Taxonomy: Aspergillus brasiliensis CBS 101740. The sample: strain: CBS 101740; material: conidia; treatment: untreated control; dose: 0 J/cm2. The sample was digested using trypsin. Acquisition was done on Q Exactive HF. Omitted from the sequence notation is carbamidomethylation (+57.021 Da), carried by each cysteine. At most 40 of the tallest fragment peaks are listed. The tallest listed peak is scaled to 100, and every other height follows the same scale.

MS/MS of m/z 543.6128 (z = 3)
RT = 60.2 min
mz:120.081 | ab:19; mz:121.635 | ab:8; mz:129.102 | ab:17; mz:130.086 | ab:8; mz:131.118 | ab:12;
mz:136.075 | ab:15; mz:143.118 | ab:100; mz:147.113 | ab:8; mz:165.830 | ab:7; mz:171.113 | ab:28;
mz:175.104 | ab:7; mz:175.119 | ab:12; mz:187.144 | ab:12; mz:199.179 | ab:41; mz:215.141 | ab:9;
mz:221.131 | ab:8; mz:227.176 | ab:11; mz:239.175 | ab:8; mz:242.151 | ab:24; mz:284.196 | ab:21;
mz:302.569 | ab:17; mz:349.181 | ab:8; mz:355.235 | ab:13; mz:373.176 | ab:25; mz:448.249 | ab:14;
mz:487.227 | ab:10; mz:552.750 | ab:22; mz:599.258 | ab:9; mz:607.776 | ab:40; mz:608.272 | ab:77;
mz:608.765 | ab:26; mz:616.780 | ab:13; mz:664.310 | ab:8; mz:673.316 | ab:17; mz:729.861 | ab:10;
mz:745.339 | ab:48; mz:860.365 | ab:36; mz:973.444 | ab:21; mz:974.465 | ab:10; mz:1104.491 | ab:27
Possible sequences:
  GILIQMLDHCVSSR (0.99)
Formula: C68H117N21O21S2 | Bonds covered: 11 of 13 | From protein: Nephrocystin 3-like N-terminal domain-containing protein (ASPBRDRAFT_162737, A0A1L9U5M6) | Observed mass: 1627.817 Da | Order not shown by the fragments: G1-I2
Annotated peaks: a2 (143.118); b2 (171.113); y1 (175.119); int(IL-CO) (199.179); int(IL) (227.176); int(IQ) (242.151); b3 (284.196); y3 (349.181); int(LIQ) (355.235); y6²⁺ (373.176); y4 (448.249); y8²⁺ (487.227); y9²⁺ (552.750); y10-H2O²⁺ (607.776); y5 (608.272); y10²⁺ (616.780); y11-H2O²⁺ (664.310); y11²⁺ (673.316); y12²⁺ (729.861); y6 (745.339); y7 (860.365); y8 (973.444); y9 (1104.491)